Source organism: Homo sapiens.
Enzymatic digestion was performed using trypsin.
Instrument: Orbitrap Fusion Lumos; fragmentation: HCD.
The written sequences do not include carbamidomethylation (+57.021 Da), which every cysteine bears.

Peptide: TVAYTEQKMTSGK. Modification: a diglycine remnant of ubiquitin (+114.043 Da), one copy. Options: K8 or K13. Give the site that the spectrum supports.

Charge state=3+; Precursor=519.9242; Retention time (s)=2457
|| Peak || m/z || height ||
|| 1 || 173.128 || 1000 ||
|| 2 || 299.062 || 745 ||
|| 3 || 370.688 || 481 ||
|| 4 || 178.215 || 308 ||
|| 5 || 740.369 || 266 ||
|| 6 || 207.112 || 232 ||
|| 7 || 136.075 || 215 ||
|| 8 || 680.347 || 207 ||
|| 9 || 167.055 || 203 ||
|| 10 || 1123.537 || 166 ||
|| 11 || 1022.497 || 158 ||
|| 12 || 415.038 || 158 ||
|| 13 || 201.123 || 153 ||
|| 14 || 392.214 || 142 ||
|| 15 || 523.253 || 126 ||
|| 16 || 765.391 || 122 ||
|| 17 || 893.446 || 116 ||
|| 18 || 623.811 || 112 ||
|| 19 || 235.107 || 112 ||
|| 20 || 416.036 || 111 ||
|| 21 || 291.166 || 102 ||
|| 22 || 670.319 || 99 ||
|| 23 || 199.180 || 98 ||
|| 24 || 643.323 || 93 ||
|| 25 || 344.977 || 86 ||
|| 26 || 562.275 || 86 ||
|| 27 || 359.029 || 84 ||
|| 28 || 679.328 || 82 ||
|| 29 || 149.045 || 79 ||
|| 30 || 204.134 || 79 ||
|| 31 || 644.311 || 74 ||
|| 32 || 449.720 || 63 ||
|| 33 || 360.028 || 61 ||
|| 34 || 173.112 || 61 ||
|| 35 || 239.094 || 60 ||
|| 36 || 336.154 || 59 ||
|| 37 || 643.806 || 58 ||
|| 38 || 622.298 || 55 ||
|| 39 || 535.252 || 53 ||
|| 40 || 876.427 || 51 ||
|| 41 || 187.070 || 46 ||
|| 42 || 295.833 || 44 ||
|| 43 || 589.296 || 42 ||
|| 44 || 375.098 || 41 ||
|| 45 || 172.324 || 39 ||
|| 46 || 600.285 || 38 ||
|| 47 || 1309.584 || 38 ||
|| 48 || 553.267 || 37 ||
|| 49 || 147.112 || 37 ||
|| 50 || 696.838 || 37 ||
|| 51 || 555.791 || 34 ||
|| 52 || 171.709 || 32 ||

y3 at 291.166, y4 at 392.214 and y5 at 523.253: consistent with K8, not with K13. With the modification at K8, the peptide reads TVAYTEQK[GG]MTSGK.

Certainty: very strong
Peak identities:
- Imm-Y, 136.075
- y1, 147.112
- a2, 173.128
- b2, 201.123
- y2, 204.134
- y3, 291.166
- AYT internal, 336.154
- y4, 392.214
- y5, 523.253
- y9-H2O(2+), 553.267
- y9(2+), 562.275
- y10(2+), 643.806
- y10(2+)+i, 644.311
- y11-H2O(2+), 670.319
- y11(2+), 679.328
- y6, 765.391
- y7-NH3, 876.427
- y7, 893.446
- y8, 1022.497
- y9, 1123.537